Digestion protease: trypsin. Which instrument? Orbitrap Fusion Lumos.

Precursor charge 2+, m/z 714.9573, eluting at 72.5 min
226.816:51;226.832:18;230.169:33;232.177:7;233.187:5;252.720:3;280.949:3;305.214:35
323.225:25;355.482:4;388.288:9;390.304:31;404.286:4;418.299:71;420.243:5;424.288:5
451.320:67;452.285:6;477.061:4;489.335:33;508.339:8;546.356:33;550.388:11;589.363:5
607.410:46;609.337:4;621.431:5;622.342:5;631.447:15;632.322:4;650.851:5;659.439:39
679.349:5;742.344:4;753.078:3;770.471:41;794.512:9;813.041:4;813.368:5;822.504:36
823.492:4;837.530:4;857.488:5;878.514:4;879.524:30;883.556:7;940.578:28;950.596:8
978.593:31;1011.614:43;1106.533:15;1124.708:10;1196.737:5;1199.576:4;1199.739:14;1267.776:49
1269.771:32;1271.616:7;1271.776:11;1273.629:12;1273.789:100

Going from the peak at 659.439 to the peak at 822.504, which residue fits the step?
The observed gap, 163.065, agrees with the residue mass of tyrosine (Y), 163.063.

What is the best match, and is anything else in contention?
  [+304.2071]-LAGLYGVK[+304.2071] 99%

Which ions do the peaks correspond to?
305.214 intact tag
390.304 a1
418.299 b1
451.320 y1
489.335 b2
546.356 b3
550.388 y2
607.410 y3
631.447 a4
659.439 b4
770.471 y4
794.512 a5
822.504 b5
879.524 b6
883.556 y5
940.578 y6
950.596 a7
978.593 b7
1011.614 y7

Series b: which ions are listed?
b1, b2, b3, b4, b5, b6 and b7.

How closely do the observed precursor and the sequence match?
Computed m/z 714.9571, giving +0.2 ppm error.

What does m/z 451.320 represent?
The peak at m/z 451.320 is the ion y1, which here means the last residue (K), charge 1+.